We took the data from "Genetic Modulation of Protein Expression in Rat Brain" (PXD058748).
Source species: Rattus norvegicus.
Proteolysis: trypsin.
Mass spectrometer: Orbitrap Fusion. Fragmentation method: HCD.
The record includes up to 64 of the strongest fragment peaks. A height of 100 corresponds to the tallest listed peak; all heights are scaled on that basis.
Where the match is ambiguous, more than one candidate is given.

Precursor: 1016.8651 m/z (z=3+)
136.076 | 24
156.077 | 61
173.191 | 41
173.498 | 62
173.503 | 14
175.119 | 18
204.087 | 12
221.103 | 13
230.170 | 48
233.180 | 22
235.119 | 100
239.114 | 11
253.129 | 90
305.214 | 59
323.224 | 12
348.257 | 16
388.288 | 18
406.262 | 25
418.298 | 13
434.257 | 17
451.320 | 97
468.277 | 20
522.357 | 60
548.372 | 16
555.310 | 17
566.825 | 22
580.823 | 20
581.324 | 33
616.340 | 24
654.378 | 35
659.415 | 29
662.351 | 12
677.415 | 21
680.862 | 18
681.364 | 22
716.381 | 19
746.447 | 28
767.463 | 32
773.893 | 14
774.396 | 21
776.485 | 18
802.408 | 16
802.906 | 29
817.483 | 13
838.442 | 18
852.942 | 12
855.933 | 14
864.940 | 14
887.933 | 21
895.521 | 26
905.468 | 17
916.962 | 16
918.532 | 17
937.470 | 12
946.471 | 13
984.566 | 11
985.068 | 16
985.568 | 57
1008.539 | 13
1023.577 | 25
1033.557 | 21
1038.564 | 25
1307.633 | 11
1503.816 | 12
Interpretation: [TMTpro]-YSVLQQHAEADGVEALDTASHAK[TMTpro] [confident]
Modifications: a TMTpro tag on the N-terminus and a TMTpro tag on K23 | Theoretical neutral mass: 3047.5809 Da | Error: -2.4 ppm | Bond coverage: 19 of 22 | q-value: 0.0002 | Organism: Rattus norvegicus | Observed mass: 3047.573 Da | Residues whose order the peaks leave open: V13-L16
Interpreted peaks: immonium Y 136.076, intact tag 305.214, y(1) 451.320, b(1) 468.277, y(2) 522.357, b(2) 555.310, b(7)++ 580.823, b(8)++ 616.340, b(3) 654.378, y(3) 659.415, b(9)++ 680.862, b(9)++ isotope 681.364, b(10)++ 716.381, y(4) 746.447, b(4) 767.463, b(11)++ 773.893, b(11)++ isotope 774.396, b(12)++ 802.408, b(12)++ isotope 802.906, y(5) 817.483, b(5) 895.521, y(6) 918.532, b(6) 1023.577, y(7) 1033.557